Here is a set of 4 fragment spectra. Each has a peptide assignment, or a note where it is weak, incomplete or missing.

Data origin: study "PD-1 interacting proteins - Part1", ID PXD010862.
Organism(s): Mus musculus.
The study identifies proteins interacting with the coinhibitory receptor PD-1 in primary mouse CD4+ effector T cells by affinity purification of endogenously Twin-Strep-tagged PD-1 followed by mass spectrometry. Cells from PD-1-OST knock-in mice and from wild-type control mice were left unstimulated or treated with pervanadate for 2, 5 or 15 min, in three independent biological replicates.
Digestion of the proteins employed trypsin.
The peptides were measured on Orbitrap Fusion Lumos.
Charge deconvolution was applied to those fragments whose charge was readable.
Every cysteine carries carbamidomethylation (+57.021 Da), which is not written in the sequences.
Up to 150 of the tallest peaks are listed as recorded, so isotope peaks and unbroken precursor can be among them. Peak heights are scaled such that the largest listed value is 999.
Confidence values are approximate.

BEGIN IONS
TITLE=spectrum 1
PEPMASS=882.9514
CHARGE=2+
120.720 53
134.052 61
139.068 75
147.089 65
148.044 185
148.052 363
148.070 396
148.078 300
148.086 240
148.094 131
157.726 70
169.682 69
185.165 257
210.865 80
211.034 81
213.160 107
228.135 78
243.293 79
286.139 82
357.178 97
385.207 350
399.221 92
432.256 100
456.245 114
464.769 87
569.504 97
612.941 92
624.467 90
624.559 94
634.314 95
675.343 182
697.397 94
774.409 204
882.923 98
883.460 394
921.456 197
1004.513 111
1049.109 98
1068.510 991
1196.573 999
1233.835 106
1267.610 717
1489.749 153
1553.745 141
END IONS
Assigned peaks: 432.256 -> y4 | 675.343 -> y6 | 774.409 -> y7 | 1068.510 -> y9 | 1196.573 -> y10 | 1267.610 -> y11 | 634.314 -> y11++ | 213.160 -> b2 | 385.207 -> b4 | 1004.513 -> y9-CH4SO | 185.165 -> a2 | 228.135 -> internal VQ | 286.139 -> internal GDL | 357.178 -> internal GDLA
ID: IVGDLAQFM[+15.9949]VQN[+0.9840]GLSR - fairly high; or IVGDLAQFM[+15.9949]VQ[+0.9840]NGLSR - very low
The peaks do not settle the modification site.
Matched intensity: 51% | Bond coverage: 8 of 15 | Order not fixed by the main ion series: I1-V2, G3-D4, F8-M9, Q11-N12, G13-R16

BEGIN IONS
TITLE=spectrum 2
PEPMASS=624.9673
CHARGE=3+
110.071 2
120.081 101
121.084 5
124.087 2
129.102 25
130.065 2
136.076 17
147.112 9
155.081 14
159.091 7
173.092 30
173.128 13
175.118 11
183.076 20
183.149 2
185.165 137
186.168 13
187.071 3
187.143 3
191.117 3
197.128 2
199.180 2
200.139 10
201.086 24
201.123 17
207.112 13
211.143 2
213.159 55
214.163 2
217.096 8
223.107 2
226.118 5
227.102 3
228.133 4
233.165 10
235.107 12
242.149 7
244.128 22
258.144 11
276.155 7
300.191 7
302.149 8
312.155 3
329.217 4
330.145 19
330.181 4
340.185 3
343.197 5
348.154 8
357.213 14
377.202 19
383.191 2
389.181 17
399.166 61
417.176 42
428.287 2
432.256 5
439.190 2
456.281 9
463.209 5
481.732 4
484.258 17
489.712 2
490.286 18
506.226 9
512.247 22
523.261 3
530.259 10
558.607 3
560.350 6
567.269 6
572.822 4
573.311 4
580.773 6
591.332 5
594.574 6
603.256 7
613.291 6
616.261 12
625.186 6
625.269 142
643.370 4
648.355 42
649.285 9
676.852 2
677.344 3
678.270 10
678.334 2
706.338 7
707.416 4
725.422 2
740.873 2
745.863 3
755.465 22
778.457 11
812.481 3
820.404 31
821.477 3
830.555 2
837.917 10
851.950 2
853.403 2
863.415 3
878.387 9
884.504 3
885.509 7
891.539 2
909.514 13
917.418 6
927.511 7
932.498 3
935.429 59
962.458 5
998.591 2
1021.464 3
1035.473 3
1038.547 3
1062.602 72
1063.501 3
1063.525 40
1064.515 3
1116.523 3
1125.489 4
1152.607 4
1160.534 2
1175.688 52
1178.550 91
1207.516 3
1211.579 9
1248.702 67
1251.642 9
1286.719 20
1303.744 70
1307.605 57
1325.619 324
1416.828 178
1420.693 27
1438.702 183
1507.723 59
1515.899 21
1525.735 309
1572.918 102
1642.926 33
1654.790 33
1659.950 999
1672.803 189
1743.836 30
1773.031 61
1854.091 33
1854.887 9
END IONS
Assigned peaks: 147.112 -> y1 | 276.155 -> y2 | 377.202 -> y3 | 490.286 -> y4 | 591.332 -> y5 | 648.355 -> y6 | 820.404 -> y8 | 935.429 -> y9 | 1063.525 -> y10 | 1178.550 -> y11 | 1325.619 -> y12 | 1438.702 -> y13 | 1525.735 -> y14 | 1672.803 -> y15 | 1743.836 -> y16 | 201.086 -> b2 | 348.154 -> b3 | 129.102 -> y1-H2O | 258.144 -> y2-H2O | 917.418 -> y9-H2O | 523.261 -> y10-H2O++ | 1160.534 -> y11-H2O | 580.773 -> y11-H2O++ | 1307.605 -> y12-H2O | 1420.693 -> y13-H2O | 1507.723 -> y14-H2O | 1654.790 -> y15-H2O | 863.415 -> y16-H2O++ | 183.076 -> b2-H2O | 330.145 -> b3-H2O | 417.176 -> b4-H2O | 530.259 -> b5-H2O | 1035.473 -> b9-H2O | 1207.516 -> b11-H2O | 173.092 -> a2 | 173.128 -> internal SL-CO | 201.123 -> internal SL | 207.112 -> internal FS-CO | 217.096 -> internal FS-H2O | 235.107 -> internal FS | 244.128 -> internal DK | 506.226 -> internal FDKD | 120.081 -> imm(F) | 121.084 -> imm(F) isotope
ID: EAFSLFDKDGDGTITT[+27.9949]K - medium; or EAFSLFDKDGDGTIT[+27.9949]TK - very low
The peaks do not settle the modification site.

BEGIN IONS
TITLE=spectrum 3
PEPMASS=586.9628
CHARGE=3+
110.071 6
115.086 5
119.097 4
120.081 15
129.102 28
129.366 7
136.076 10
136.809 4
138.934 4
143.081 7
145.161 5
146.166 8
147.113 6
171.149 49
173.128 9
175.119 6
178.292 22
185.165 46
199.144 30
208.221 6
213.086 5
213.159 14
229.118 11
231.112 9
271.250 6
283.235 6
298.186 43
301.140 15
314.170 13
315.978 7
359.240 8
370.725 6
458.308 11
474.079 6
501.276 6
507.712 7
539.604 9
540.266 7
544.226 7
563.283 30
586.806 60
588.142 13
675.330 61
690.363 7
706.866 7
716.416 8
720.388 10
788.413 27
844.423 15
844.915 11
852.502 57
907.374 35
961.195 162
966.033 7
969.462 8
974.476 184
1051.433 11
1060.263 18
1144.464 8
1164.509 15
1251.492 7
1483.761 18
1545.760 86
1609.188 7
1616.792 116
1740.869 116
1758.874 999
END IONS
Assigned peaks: 175.119 -> y1 | 359.240 -> y3 | 458.308 -> y4 | 298.186 -> y5++ | 852.502 -> y8 | 1545.760 -> y14 | 1616.792 -> y15 | 539.604 -> y15+++ | 844.423 -> y16++ | 563.283 -> y16+++ | 143.081 -> b2 | 907.374 -> b9 | 1051.433 -> b11 | 1164.509 -> b12 | 115.086 -> a2 | 1758.874 -> precursor | 110.071 -> imm(H)
ID: AAAGELQEDSGLHVLAR, carrying a sodium ion in place of a proton (+21.982 Da) at an undetermined site - low

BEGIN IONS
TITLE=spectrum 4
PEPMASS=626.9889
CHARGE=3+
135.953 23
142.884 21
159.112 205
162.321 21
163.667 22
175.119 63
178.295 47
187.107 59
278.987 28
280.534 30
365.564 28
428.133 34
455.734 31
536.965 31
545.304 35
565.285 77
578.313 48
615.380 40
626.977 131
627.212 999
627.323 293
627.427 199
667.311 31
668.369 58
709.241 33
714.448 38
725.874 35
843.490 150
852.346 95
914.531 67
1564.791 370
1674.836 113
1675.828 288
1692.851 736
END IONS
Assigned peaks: 615.380 -> y5 | 714.448 -> y6 | 843.490 -> y7 | 914.531 -> y8 | 725.874 -> y13++ | 1564.791 -> y14 | 1692.851 -> y15 | 187.107 -> b2 | 852.346 -> b8 | 1674.836 -> y15-H2O | 1675.828 -> y15-NH3 | 159.112 -> a2
ID: SVQNDSQALAEVLNQLK + a sodium ion in place of a proton (+21.982 Da) (site open) - fairly high